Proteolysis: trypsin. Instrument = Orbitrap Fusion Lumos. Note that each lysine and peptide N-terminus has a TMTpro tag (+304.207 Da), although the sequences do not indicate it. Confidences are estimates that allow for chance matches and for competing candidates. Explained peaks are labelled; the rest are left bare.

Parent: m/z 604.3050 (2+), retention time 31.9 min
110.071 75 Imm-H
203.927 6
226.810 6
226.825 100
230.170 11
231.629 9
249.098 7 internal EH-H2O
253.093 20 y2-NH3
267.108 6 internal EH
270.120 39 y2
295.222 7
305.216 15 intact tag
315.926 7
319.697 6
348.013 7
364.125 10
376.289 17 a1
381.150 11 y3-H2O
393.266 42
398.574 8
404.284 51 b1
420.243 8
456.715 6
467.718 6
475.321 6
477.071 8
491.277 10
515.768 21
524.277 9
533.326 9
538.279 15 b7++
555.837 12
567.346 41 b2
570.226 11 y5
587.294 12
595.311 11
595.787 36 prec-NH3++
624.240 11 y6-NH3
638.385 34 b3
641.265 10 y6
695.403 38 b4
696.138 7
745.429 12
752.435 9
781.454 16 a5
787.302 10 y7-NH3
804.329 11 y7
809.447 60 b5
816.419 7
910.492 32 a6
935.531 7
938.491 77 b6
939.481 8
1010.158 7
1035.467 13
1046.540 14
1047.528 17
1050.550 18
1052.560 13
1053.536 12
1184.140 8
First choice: VYAGNEHN (0.99)
Modifications: only the fixed ones; Chemical formula: C46[13C]7H79N13[15N]2O17; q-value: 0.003; Stretches of unproven order: none